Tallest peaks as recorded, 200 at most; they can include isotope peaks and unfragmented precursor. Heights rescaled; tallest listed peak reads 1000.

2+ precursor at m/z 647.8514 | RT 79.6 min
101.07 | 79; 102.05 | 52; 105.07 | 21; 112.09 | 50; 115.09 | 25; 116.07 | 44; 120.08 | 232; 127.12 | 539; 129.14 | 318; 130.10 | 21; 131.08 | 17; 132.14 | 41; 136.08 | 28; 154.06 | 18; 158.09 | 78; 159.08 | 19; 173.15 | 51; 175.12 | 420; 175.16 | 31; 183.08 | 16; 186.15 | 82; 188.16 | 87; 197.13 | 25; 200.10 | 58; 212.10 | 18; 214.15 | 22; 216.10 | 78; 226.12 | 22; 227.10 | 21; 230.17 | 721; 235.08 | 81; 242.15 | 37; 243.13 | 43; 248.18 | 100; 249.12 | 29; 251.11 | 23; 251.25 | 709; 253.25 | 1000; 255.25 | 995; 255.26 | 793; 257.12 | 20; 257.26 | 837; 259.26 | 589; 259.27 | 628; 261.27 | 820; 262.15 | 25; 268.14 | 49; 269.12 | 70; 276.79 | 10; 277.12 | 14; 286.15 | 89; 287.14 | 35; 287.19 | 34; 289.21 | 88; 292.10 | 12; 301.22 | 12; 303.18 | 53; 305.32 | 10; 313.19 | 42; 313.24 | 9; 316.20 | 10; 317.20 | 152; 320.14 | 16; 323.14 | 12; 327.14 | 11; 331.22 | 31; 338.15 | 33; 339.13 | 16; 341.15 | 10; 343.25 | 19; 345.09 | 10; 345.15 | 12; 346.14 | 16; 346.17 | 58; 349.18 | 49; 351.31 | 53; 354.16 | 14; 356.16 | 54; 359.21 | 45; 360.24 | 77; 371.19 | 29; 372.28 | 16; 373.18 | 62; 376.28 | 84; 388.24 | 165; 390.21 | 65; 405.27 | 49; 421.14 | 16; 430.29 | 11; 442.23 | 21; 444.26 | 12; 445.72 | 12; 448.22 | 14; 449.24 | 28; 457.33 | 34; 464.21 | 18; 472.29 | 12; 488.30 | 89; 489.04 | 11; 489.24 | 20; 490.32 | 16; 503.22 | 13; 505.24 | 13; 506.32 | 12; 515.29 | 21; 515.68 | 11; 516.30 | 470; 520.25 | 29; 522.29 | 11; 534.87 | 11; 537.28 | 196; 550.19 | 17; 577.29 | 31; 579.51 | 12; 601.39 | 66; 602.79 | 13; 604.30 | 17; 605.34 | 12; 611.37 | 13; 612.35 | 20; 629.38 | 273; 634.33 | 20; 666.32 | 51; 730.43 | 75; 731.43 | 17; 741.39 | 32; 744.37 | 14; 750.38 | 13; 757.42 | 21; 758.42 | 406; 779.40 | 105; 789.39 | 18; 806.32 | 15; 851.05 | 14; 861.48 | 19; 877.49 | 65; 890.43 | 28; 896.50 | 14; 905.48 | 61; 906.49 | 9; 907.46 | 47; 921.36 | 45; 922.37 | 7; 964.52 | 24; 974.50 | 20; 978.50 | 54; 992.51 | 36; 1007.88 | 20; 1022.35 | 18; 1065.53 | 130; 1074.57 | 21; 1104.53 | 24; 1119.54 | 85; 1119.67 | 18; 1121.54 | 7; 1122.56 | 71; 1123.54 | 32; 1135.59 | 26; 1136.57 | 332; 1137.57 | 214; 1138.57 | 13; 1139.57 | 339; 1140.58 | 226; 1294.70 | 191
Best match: [+229.1629]-SAQLEFSQR
Confidence: confident, 99%
Runners-up: nothing close
Modified residues: a TMT 6/10/11-plex tag on the N-terminus
Monoisotopic mass: 1293.6880 Da
Cleavages seen: 8 of 8
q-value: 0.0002
Protein match: Tropomyosin (MGAL_10B038529, A0A8B6F9E9)
Species: Mytilus galloprovincialis
Order not fixed by the main ion series: none
Peak assignments: tag ion = 230.17 | reporter ion = 127.12 | b3 = 516.30 | y1 = 175.12 | b5 = 758.42 | reporter ion = 129.14 | b4 = 629.38 | F immonium = 120.08 | y4 = 537.28 | precursor = 1294.70 | b2 = 388.24 | b1 = 317.20 | y6 = 779.40 | y2-NH3 = 286.15 | a3 = 488.30 | a1 = 289.21 | Q immonium = 101.07 | y1-NH3 = 158.09 | a2 = 360.24 | a5 = 730.43 | a4 = 601.39 | y3 = 390.21 | y3-NH3 = 373.18 | b6 = 905.48 | y8 = 978.50 | y2 = 303.18 | E immonium = 102.05 | y5 = 666.32 | R-NH3 immonium = 112.09 | y7 = 907.46 | AQL internal = 313.19 | b5-NH3 = 741.39 | QLE internal = 371.19 | y4-NH3 = 520.25 | y7-NH3 = 890.43 | AQLE internal = 442.23 | b4-NH3 = 612.35 | a5 isotope = 731.43 | b4-H2O = 611.37 | y7-NH3^2 = 445.72 | b6 isotope = 906.49

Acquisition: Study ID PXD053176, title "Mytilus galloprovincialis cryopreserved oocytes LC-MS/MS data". Source species: Mytilus galloprovincialis. The sample: material: oocytes; multiplexed conditions: seawater control, DMSO 1.5 M, ethylene glycol 1.5 M, each cryoprotectant with flash freezing or monitored slow freezing; fraction: 3. The digest was prepared with trypsin. Instrument | LTQ Orbitrap Elite.